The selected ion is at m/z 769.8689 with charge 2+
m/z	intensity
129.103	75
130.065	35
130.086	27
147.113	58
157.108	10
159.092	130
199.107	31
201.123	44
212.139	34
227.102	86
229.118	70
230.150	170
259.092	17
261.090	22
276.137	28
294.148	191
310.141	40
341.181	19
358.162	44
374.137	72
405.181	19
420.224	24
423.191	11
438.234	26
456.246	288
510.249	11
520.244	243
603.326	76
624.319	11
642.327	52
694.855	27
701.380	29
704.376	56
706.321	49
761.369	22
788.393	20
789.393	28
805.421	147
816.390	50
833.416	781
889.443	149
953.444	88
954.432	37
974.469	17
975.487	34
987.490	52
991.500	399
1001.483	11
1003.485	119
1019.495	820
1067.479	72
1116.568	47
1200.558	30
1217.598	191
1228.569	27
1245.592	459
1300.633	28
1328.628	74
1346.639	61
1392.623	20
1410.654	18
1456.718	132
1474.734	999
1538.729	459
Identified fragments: 147.113: y1+, 294.148: y2+, 423.191: y3+, 520.244: y4+, 706.321: y5+, 603.326: b5+, 704.376: b6+, 833.416: b7+, 1019.495: b8+, 510.249: b8++, 1245.592: b10+, 1392.623: b11+, 129.103: y1-H2O+, 130.086: y1-NH3+, 230.150: y2-CH4SO+, 276.137: y2-H2O+, 405.181: y3-H2O+, 456.246: y4-CH4SO+, 642.327: y5-CH4SO+, 816.390: b7-NH3+, 1001.483: b8-H2O+, 1228.569: b10-NH3+, 1328.628: b11-CH4SO+, 805.421: a7+, 991.500: a8+, 1217.598: a10+, 1538.729: p+, 199.107: int. PE-CO, 227.102: int. PE, 374.137: int. PEM(+15.99), 159.092: imm W
Top hit: RVAFETEWPEM(+15.99)K (secure)
PTMs: oxidation on M11
Monoisotopic mass: 1537.7235 Da
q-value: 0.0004
Residues the ladder does not order: R1-E5

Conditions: Species listed for the study: Spodoptera frugiperda and Trichoplusia ni. Sample conditions: strain: High Five; material: cells; extract: tryptic peptides, high pH reversed-phase prefractionated; method: MaxQuant Andromeda peak list, HCD FTMS. Digestion protease: trypsin. Peaks come from MaxQuant's processed lists, in which most multiply charged fragments are given as 1+.